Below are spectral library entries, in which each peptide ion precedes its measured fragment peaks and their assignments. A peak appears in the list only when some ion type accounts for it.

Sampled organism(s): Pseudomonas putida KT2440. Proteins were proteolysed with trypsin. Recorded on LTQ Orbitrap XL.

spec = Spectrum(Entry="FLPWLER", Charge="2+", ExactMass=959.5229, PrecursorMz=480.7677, peak_list=[(70.0656, 54, "Imm-P"), (86.0967, 61, "Imm-L/I"), (120.0805, 70, "Imm-F"), (175.1185, 16, "y1+"), (233.1637, 65, "a2+"), (256.1439, 9, "internal PW-CO"), (261.1595, 9, "b2+"), (284.1377, 13, "internal PW"), (350.6913, 100, "y5++"), (417.2433, 24, "y3+"), (603.3212, 30, "y4+"), (700.3746, 83, "y5+")])
Estimated confidence: 0.98

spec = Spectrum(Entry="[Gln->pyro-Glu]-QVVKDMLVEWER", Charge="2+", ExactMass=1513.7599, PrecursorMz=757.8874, peak_list=[(175.1187, 33, "y1+"), (228.1692, 16, "internal VK"), (490.2386, 20, "y3+"), (553.2961, 40, "b5+"), (603.3012, 48, "y9++"), (619.2820, 39, "y4+"), (684.3323, 4, "b6+"), (718.3498, 53, "y5+"), (831.4346, 37, "y6+"), (962.4725, 48, "y7+"), (1077.4973, 100, "y8+"), (1205.5981, 13, "y9+")])
Estimated confidence: 0.99

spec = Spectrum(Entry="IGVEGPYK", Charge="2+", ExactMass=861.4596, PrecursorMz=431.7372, peak_list=[(70.0658, 23, "Imm-P"), (72.0814, 34, "Imm-V"), (84.0448, 2, "Imm-E-H2O"), (84.0813, 10, "Imm-K-NH3"), (86.0969, 100, "Imm-L/I"), (127.0864, 1, "internal GP-CO"), (129.1021, 22, "y1-H2O+"), (136.0755, 10, "Imm-Y"), (147.1125, 5, "y1+"), (155.0809, 1, "internal GP"), (171.1123, 8, "b2+"), (464.2501, 6, "y4+"), (593.2918, 5, "y5+"), (692.3560, 3, "y6+"), (749.3815, 26, "y7+")])
Estimated confidence: 0.99

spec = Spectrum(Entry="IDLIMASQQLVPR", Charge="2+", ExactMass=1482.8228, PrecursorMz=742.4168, peak_list=[(175.1189, 18, "y1+"), (201.1225, 13, "a2+"), (216.0963, 4, "internal SQ"), (229.1171, 35, "b2+"), (272.1704, 100, "y2+"), (342.2019, 77, "b3+"), (371.2392, 15, "y3+"), (827.4680, 41, "y7+"), (898.5068, 60, "y8+"), (1029.5446, 93, "y9+"), (1142.6316, 13, "y10+")])
Estimated confidence: 0.99

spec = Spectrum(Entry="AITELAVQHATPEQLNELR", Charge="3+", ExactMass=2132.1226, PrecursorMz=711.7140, peak_list=[(157.1331, 95, "a2+"), (185.1283, 38, "b2+"), (203.1017, 4, "internal TE-CO"), (231.0962, 27, "internal TE"), (288.2027, 4, "y2+"), (344.1818, 9, "internal ITE"), (397.2061, 9, "b4-H2O+"), (415.2184, 23, "b4+"), (499.7676, 19, "y8++"), (654.3373, 10, "y11++"), (772.4249, 15, "y6+"), (803.4175, 27, "y14++"), (850.4359, 4, "b16-NH3++"), (859.9611, 25, "y15++"), (975.0030, 53, "y17++"), (998.5272, 100, "y8+"), (1099.5667, 32, "y9+"), (1170.6180, 29, "y10+"), (1307.6715, 18, "y11+")])
Estimated confidence: 0.99